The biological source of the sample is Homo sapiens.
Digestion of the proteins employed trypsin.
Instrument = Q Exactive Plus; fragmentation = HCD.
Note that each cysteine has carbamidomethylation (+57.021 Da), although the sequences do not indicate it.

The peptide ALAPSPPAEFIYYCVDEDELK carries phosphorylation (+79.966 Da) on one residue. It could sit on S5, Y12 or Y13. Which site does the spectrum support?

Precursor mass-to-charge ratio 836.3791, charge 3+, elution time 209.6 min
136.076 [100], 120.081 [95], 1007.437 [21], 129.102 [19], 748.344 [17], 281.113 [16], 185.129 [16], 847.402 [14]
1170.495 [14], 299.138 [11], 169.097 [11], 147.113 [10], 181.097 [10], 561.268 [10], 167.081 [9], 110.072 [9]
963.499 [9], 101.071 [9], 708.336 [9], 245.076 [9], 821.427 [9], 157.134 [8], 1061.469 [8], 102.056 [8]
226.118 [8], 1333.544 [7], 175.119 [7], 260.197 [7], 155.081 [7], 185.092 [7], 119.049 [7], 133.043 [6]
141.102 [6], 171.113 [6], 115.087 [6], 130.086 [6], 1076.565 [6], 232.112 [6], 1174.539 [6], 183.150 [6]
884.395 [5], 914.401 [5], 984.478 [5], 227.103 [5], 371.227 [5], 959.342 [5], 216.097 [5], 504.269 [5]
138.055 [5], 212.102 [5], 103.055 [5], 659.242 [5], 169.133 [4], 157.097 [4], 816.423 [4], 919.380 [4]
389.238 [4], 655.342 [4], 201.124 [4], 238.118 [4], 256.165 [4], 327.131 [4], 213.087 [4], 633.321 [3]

A modification at S5 accounts for b10 at 1061.469, b11 at 1174.539 and y10 at 1333.544, whereas one at Y12 does not. What is seen for b10 at 1061.469, y9 at 1170.495 and y10 at 1333.544 fits S5 and does not fit Y13. Localized to S5: ALAPS[+79.9663]PPAEFIYYCVDEDELK.

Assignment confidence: near certain
Assigned peaks: 136.076 -> Imm-Y; 120.081 -> Imm-F; 1007.437 -> y8; 129.102 -> y1-H2O; 748.344 -> y6; 185.129 -> b2; 847.402 -> y7; 1170.495 -> y9; 299.138 -> internal-YY-CO; 169.097 -> internal-AP; 147.113 -> y1; 963.499 -> b10-H3PO4; 245.076 -> internal-DE; 157.134 -> a2; 1061.469 -> b10; 102.056 -> Imm-E; 1333.544 -> y10; 260.197 -> y2; 133.043 -> Imm-C(cam); 141.102 -> internal-AP-CO; 130.086 -> y1-NH3; 1076.565 -> b11-H3PO4; 1174.539 -> b11; 914.401 -> b9; 371.227 -> y3-H2O; 504.269 -> y4; 659.242 -> internal-PS[+79.9663]PPAE; 816.423 -> b9-H3PO4; 389.238 -> y3; 655.342 -> internal-PPAEFI; 256.165 -> b3; 327.131 -> internal-YY